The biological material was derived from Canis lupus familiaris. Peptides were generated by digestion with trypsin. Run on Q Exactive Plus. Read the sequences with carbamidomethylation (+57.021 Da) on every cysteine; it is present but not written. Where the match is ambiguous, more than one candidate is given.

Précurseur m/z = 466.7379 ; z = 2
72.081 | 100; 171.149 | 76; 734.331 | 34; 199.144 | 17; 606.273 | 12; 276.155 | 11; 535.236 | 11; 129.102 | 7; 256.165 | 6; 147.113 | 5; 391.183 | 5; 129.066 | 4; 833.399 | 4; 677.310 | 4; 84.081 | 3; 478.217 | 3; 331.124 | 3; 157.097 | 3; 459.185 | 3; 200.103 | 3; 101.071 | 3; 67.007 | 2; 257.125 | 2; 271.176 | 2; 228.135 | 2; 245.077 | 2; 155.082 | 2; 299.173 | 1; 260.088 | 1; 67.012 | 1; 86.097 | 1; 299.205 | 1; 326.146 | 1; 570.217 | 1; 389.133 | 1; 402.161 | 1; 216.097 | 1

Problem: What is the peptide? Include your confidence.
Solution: VVGAAGSDEK
Estimated confidence: very high, 99%

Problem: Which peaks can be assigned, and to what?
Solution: immonium V (72.081), immonium K-NH3 (84.081), int(GA-CO) (101.071), int(GA) (129.066), y1-H2O (129.102), y1 (147.113), int(VG) (157.097), a2 (171.149), b2 (199.144), int(GAA) (200.103), int(AGS) (216.097), int(VGA) (228.135), int(DE) (245.077), b3 (256.165), int(GAAG) (257.125), int(GSD) (260.088), y2 (276.155), int(VGAA) (299.173), int(AGSD) (331.124), int(GSDE) (389.133), y3 (391.183), y4 (478.217), y5 (535.236), y6 (606.273), y7 (677.310), y8 (734.331), y9 (833.399)

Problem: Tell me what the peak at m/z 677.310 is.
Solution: At m/z 677.310 the ion is y7, which denotes the last 7 residues (AAGSDEK), charge 1+.

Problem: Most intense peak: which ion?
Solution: Ion: immonium V. m/z: 72.081. Corresponds to the immonium ion of valine.

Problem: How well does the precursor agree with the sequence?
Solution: Using the theoretical m/z of 466.7378, one obtains an error of +0.2 ppm.